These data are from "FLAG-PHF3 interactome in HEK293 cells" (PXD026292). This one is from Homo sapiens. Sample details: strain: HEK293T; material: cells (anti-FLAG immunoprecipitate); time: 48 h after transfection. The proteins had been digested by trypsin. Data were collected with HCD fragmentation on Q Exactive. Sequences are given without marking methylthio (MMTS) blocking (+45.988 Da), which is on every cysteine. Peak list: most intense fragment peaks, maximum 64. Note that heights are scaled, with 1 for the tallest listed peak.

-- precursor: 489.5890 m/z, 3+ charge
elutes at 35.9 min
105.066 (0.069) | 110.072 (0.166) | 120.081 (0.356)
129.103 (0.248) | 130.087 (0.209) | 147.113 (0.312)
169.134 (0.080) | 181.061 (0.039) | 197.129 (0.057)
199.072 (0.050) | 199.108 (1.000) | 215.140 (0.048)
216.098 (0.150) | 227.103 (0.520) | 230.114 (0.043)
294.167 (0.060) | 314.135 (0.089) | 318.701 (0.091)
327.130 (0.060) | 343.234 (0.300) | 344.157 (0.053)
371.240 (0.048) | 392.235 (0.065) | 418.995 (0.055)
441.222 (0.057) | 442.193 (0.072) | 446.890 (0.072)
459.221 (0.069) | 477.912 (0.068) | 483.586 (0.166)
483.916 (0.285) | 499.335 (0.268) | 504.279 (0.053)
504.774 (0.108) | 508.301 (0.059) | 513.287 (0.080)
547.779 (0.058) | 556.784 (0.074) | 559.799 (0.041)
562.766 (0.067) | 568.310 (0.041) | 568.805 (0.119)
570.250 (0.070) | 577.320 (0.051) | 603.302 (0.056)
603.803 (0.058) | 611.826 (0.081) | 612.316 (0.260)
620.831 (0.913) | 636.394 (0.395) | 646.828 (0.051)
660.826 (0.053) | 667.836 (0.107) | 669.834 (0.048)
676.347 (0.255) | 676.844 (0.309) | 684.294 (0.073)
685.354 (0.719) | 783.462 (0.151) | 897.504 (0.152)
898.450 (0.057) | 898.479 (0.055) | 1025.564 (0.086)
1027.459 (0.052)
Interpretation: PESQQNFHRPVK
Reliability: very strong, 99%
Lower-ranked matches: none in contention
Modified residues: none; Molecular formula: C64H99N21O19; Calculated mass: 1465.7426 Da; Error: +1.7 ppm; Intensity explained: 85%; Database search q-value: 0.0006; Protein match: PHD finger protein 3 (PHF3, Q92576); Species: Homo sapiens; Neutral mass: 1465.745 Da
Peak annotations: 110.07 = imm. H, 120.08 = imm. F, 129.10 = y1-H2O, 130.09 = y1-NH3, 147.11 = y1, 169.13 = internal PV-CO, 197.13 = internal PV, 199.11 = a2, 216.10 = internal SQ, 227.10 = b2, 294.17 = internal HR, 314.14 = b3, 318.70 = y5++, 343.23 = y3, 344.16 = internal SQQ, 392.24 = y6++, 442.19 = b4, 483.59 = p-H2O+++, 483.92 = p-NH3+++, 499.34 = y4, 504.77 = y8-NH3++, 513.29 = y8++, 562.77 = b9++, 568.81 = y9-NH3++, 570.25 = b5, 577.32 = y9++, 611.83 = y10-H2O++, 612.32 = y10-NH3++, 620.83 = y10++, 636.39 = y5, 660.83 = b11++, 676.35 = y11-H2O++, 676.84 = y11-NH3++, 684.29 = b6, 685.35 = y11++, 783.46 = y6, 897.50 = y7, 1025.56 = y8